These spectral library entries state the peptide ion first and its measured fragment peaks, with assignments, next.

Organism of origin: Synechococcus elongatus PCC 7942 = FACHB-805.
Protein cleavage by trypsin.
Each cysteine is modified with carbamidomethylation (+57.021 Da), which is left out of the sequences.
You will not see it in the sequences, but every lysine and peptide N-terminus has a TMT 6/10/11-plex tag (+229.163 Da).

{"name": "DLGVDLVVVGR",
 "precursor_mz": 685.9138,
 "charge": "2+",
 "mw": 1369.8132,
 "mz": [110.072,112.087,115.087,116.071,120.081,136.076,155.082,157.109,158.093,173.150,175.119,176.160,186.153,188.160,215.114,230.171,232.141,248.181,273.213,296.172,314.183,331.208,345.197,359.213,416.235,420.156,430.284,442.241,443.732,458.281,460.259,491.193,515.303,527.389,531.289,548.251,561.285,579.298,588.356,614.371,623.324,625.328,635.663,641.335,642.430,645.669,649.339,649.672,651.671,653.837,655.343,655.676,659.342,659.676,661.345,661.680,665.346,665.679,671.350,671.683,676.351,676.841,692.382,703.372,712.377,729.398,735.425,736.408,738.890,747.896,757.457,761.893,763.420,807.445,812.412,827.415,842.482,854.925,864.469,895.439,896.443,903.945,905.451,911.449,912.958,913.549,915.400,918.951,920.455,927.958,933.522,941.551,942.497,977.551,1026.631,1040.619,1141.659,1213.695,1215.705,1216.704],
 "intensity": [150,179,115,125,134,324,98,90,267,107,999,65,73,68,92,626,58,356,77,82,91,370,324,164,72,81,56,488,65,63,82,69,114,56,66,54,71,163,98,76,147,59,52,59,372,54,105,122,56,59,268,209,78,105,290,208,186,202,189,167,56,115,157,178,164,515,81,139,132,91,61,56,157,166,80,59,306,60,87,58,84,85,105,64,66,140,57,62,82,82,95,222,71,80,258,93,57,244,190,211],
 "label": ["","Imm-R-NH3","","","","","","y1-H2O","y1-NH3","","y1","","","","y2-NH3","tag ion","y2","","","","y3-NH3","y3","b1","","","","","","","b2","","","b3","","","","","","","b4","","","","","y6","","","","","","","","","","","","","","","","","","","","","b5","","","","","y7","","","","","","b6","","","","","","","","","y9","","","","","","b7","","","y10","b8","","","",""]}
Confidence: 0.99

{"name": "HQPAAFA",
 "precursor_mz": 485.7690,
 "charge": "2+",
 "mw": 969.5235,
 "mz": [110.072,113.072,113.116,120.081,123.081,134.076,136.059,136.076,136.515,141.102,144.858,153.110,155.126,158.092,158.136,159.998,161.687,169.097,173.150,175.119,175.156,178.103,184.118,186.153,188.160,191.117,192.632,194.448,205.639,207.097,213.107,213.116,227.123,229.167,230.170,230.291,231.181,234.150,237.123,239.135,240.134,241.150,241.632,242.134,244.210,245.181,246.165,247.197,247.205,247.464,248.148,248.181,254.650,257.161,274.163,278.669,282.676,296.674,301.207,304.391,312.163,318.195,320.013,327.222,328.221,332.193,334.171,334.674,338.239,339.233,345.199,352.255,353.260,365.239,367.229,367.711,369.252,371.212,421.779,440.304,445.266,452.764,453.759,467.292,468.249,468.272,468.303,473.328,482.255,495.288,516.742,520.699,553.291,602.327,635.381,663.377,667.336,706.421,734.414,800.967],
 "intensity": [100,21,32,449,19,24,23,17,16,16,18,24,29,32,20,34,20,53,72,89,20,34,42,138,30,25,23,16,22,16,90,157,24,31,999,16,16,31,65,21,32,75,35,73,15,51,39,109,17,21,229,629,23,19,46,49,61,159,24,18,33,115,19,29,23,278,28,44,43,25,31,116,116,28,224,48,17,24,22,19,18,25,41,31,116,31,23,26,39,464,17,19,18,51,30,59,36,33,68,21],
 "label": ["Imm-H","","","Imm-F","","","","","","","","","","","","","","","","","","","","","","","","","","","","","","","tag ion","","","","y2","","internal PAA","","","","","","","","","","","","","","","","","","","","","","","","","b4++","","","","a1","","","","","b1","b5++","","","","","","","","a2","","","","","","b2","","","","","a4","b4","","a5","b5",""]}
Confidence: 0.85

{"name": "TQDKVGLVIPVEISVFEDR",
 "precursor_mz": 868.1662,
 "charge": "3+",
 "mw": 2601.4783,
 "mz": [110.072,115.087,120.081,136.076,157.134,158.093,159.092,169.098,169.134,173.129,173.150,175.119,183.150,186.087,186.153,188.160,193.137,197.129,199.108,201.123,211.144,226.119,227.103,228.135,228.163,230.170,243.134,248.181,249.160,261.124,284.124,290.146,295.140,313.150,315.260,322.188,326.171,329.194,329.239,340.187,343.254,376.276,387.256,399.222,414.292,437.240,442.323,515.819,527.376,544.330,555.407,568.334,574.304,586.874,588.665,600.872,612.356,626.360,626.444,636.409,650.039,650.406,654.476,659.394,673.400,673.718,701.397,706.947,715.418,720.905,740.487,752.356,778.765,787.388,787.720,793.432,797.436,809.463,811.525,830.445,836.984,865.441,882.491,897.563,901.509,910.521,939.037,974.554,994.485,1010.073,1051.592,1093.553,1154.660,1167.646,1181.077,1190.606,1224.698,1299.806,1303.691,1435.802],
 "intensity": [353,78,343,487,58,95,77,59,160,54,86,487,104,68,64,54,72,157,104,79,89,181,164,63,75,797,105,999,55,59,75,81,57,57,76,194,89,81,62,90,184,266,71,177,237,82,72,60,264,220,167,338,162,227,226,471,105,102,160,114,116,373,129,99,89,58,93,161,59,59,229,53,64,54,271,58,185,64,199,67,74,76,312,54,71,77,91,146,84,98,62,67,56,123,78,467,62,59,93,67],
 "label": ["","","Imm-F","","","y1-NH3","","","","","","y1","","","","","","","","","","","","","","tag ion","","","","","","y2","","","","","internal PVE","","","","","","","","","","","b5++","","b6++","","","b3","","","b7++","","","","","","b8++","","","","","","b9++","","","","y6","","","","","","","","","","y7","","","","","","","y8","","","y9","","","","y10","","b8","y11",""]}
Confidence: 0.99

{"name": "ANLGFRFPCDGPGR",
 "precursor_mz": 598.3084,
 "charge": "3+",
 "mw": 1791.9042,
 "mz": [110.072,112.087,113.071,115.087,116.071,120.081,132.070,136.076,152.087,155.081,157.108,158.093,172.108,173.150,175.119,176.160,186.153,188.160,200.139,212.327,215.114,228.134,229.186,230.096,230.170,247.197,248.181,257.124,260.143,272.136,273.212,287.150,287.177,297.230,301.207,307.190,312.166,329.193,329.275,343.254,351.178,368.203,369.188,373.118,376.276,379.667,386.215,387.191,391.266,392.249,392.265,393.765,402.255,415.250,430.769,444.766,447.221,447.325,449.331,451.338,463.301,473.306,477.236,477.353,479.357,500.339,501.242,504.303,505.318,518.301,528.334,554.830,576.958,585.355,591.861,592.308,632.844,646.841,655.356,661.273,668.364,704.356,704.427,732.423,732.866,749.451,758.325,809.900,817.896,818.009,843.502,871.499,880.377,905.392,990.575,1018.567,1177.595,1248.559,1249.577,1253.588],
 "intensity": [170,95,38,99,41,503,39,79,42,53,36,87,34,29,329,40,41,56,30,195,40,26,120,29,867,51,445,32,44,27,62,59,32,46,86,91,37,43,144,28,35,36,107,60,101,61,999,69,43,119,55,35,32,178,39,138,58,115,67,36,27,26,52,69,41,47,54,54,44,50,98,28,49,203,27,25,63,24,40,77,97,415,30,53,112,70,258,26,138,27,47,122,25,82,27,45,26,55,125,61],
 "label": ["","Imm-R-NH3","","","","Imm-F","","","","internal GP","y1-H2O","y1-NH3","","","y1","","","","internal NL-CO","","y2-NH3","internal NL","","","tag ion","","","","","","a1","","","","b1","","y3-NH3","y3","","","","y4-H2O","y4-NH3","internal PCD","","y7++","y4","","","","","","","b2","","b6++","","","","","","","","","","a3","y5","","","b7++","b3","","","b4","","prec-H2O+++","","b9++","","y6","","b10++","a5","b5","b11++","","y7","b13++","","","","b6-NH3","","y8","","b7-NH3","","y11-NH3","",""]}
Confidence: 0.99

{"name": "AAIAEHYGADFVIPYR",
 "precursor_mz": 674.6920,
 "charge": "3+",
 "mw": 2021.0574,
 "mz": [110.072,112.087,115.087,116.071,120.081,136.076,158.092,166.061,175.119,188.160,201.088,201.124,211.144,219.149,221.092,221.103,230.162,230.170,232.141,233.129,243.160,244.093,248.181,249.098,261.124,267.109,273.135,273.212,278.150,292.183,301.130,301.207,306.181,321.155,338.182,344.250,361.211,362.171,363.166,370.702,372.245,375.203,376.276,388.736,391.162,397.740,402.733,406.239,407.156,411.738,418.209,420.236,435.235,457.334,474.296,481.792,485.329,490.227,493.270,521.781,526.231,528.371,531.294,533.259,548.319,556.366,586.854,587.356,611.354,614.812,643.361,646.346,647.387,657.414,663.388,685.408,688.345,692.286,703.364,719.398,729.380,740.396,747.391,777.388,790.443,794.457,806.328,822.470,860.473,877.365,909.483,932.548,959.544,964.399,980.518,1021.424,1037.542,1065.444,1164.514,1200.605],
 "intensity": [999,22,17,18,100,164,46,15,192,16,15,17,16,15,25,23,14,236,29,42,15,19,410,23,34,39,36,21,18,29,23,63,44,37,22,17,16,14,21,73,144,18,34,15,23,50,18,16,16,233,135,25,148,40,52,15,193,51,22,32,15,18,21,78,50,303,16,18,18,101,19,36,43,100,18,593,15,23,24,21,102,19,111,31,23,169,34,27,51,31,55,18,14,47,41,20,218,46,18,145],
 "label": ["Imm-H","Imm-R-NH3","","","Imm-F","Imm-Y","y1-NH3","","y1","","internal AE","","internal IP","","internal YG","","","tag ion","","internal PY-CO","","internal GAD","","internal EH-H2O","internal PY","internal EH","internal HY-CO","a1","","","internal HY","b1","","y2-NH3","y2","a2","","internal DFV","","","b2","","","","internal GADF","","b6-H2O++","","internal YGAD","b6++","y3-NH3","","y3","a3","","","b3","","b7++","b8++","","a4","y4-NH3","","y4","b4","","","","b10++","","","y5","a5","","b5","b11++","","","","","","","","","y6","","b6","","","y7","","","","y8","","y9","","","y10"]}
Confidence: 0.99